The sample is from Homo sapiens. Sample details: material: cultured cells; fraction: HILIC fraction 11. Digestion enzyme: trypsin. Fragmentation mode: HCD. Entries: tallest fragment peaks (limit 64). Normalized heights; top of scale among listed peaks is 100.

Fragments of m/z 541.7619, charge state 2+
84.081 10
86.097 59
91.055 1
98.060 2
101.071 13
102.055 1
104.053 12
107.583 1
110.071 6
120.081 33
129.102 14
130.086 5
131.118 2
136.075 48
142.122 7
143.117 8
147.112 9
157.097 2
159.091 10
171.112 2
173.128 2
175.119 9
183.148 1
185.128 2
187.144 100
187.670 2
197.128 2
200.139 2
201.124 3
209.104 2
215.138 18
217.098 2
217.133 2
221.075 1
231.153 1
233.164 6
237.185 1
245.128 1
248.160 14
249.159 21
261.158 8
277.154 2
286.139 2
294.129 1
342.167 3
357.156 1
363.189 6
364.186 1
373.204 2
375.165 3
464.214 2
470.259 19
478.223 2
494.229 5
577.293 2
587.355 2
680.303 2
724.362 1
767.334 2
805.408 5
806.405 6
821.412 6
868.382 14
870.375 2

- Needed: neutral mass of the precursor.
  That works out to 1081.509 Da: (m/z − 1.00728) × 2.

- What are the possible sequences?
  TITSWMDTK - firm

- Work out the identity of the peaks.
  147.112: y1
248.160: y2
363.189: y3
494.229: y4
680.303: y5
767.334: y6
868.382: y7
215.138: b2
129.102: y1-18
130.086: y1-17
375.165: y6-18^2
197.128: b2-18
187.144: a2
84.081: immonium K-17
86.097: immonium L/I
104.053: immonium M
159.091: immonium W

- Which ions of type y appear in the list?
  y1, y2, y3, y4, y5, y6 and y7.

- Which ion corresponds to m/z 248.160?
  You are looking at y2 at m/z 248.160, which corresponds to the last 2 residues (TK), charge 1+.